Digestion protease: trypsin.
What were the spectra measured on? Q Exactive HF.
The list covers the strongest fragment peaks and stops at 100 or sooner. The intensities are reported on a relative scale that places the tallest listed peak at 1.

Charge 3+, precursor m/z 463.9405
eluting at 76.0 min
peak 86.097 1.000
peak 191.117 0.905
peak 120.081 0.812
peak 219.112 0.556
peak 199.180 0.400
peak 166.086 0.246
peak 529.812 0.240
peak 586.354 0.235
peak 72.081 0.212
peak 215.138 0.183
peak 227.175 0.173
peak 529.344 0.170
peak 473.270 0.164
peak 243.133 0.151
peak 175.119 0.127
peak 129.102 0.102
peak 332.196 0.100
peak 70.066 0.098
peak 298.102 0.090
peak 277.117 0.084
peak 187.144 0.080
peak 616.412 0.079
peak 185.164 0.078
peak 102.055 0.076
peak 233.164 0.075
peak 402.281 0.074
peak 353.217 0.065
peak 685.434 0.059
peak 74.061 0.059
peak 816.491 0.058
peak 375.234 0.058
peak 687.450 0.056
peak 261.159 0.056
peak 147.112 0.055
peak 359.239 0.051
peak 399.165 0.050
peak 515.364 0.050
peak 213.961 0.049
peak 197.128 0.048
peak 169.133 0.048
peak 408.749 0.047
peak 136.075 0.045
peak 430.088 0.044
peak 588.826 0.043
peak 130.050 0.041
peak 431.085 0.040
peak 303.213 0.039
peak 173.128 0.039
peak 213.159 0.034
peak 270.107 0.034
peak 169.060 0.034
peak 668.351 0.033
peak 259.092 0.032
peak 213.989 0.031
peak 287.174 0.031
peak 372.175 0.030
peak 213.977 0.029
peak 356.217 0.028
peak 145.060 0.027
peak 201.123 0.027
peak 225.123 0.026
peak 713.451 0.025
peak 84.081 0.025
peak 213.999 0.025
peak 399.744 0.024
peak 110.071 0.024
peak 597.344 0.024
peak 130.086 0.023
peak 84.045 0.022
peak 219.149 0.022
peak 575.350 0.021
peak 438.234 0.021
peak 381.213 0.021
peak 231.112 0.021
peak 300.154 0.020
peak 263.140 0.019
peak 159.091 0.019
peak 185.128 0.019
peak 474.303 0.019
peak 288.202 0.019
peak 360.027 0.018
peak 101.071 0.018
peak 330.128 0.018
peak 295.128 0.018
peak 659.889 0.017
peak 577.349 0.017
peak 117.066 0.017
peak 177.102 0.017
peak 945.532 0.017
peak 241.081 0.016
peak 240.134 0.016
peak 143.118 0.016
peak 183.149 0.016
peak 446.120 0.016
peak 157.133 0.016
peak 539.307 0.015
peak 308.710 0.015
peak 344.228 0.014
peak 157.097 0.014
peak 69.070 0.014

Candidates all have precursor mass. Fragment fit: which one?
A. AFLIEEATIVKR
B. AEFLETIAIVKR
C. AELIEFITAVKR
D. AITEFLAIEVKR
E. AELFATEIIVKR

A, AFLIEEATIVKR.

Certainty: 99%
Ion assignments: y1+ (175.119), y2+ (303.213), y3+ (402.281), y4+ (515.364), y5+ (616.412), y5++ (308.710), y6+ (687.450), y6++ (344.228), y7+ (816.491), y7++ (408.749), y8+ (945.532), y8++ (473.270), y9++ (529.812), y10++ (586.354), y11++ (659.889), b2+ (219.112), b3+ (332.196), y7-H2O++ (399.744), y10-H2O++ (577.349), a2+ (191.117), int. IV-CO (185.164), int. TI-CO (187.144), int. TI-H2O (197.128), int. LI-CO (199.180), int. IV (213.159), int. TI (215.138), int. IE-H2O (225.123), int. LI (227.175), int. FL-CO (233.164), int. EE-H2O (241.081), int. IE (243.133), int. EE (259.092), int. FL (261.159), int. EEA (330.128), int. LIE (356.217), int. IEE (372.175), V immonium (72.081), T immonium (74.061), E-H2O immonium (84.045), K-NH3 immonium (84.081), L/I immonium (86.097), E immonium (102.055), F immonium (120.081)